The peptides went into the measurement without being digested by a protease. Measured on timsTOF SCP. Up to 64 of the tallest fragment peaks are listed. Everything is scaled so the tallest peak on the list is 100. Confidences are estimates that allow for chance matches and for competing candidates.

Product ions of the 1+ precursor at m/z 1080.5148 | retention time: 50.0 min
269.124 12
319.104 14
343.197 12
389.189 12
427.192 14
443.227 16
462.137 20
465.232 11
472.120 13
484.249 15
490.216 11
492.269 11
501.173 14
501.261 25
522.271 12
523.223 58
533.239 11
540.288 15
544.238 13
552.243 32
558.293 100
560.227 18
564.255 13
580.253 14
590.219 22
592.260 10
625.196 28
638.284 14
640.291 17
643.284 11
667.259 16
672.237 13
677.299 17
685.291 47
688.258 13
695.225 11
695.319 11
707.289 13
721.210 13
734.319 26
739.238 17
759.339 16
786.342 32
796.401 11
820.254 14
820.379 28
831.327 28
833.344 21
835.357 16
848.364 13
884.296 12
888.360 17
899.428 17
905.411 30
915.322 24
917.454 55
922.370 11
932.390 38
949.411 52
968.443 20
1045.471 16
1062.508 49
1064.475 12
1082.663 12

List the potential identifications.
1. YPFDGPGNTL | 0.99

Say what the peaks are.
internal-PGN: 269.12
y5-NH3: 484.25
b4: 523.22
y6-H2O: 540.29
y6: 558.29
b6: 677.30
b7: 734.32
a8: 820.38
b8: 848.36
y9-H2O: 899.43
y9: 917.45
b9-NH3: 932.39
b9: 949.41
p-H2O: 1062.51

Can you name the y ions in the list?
y6 and y9.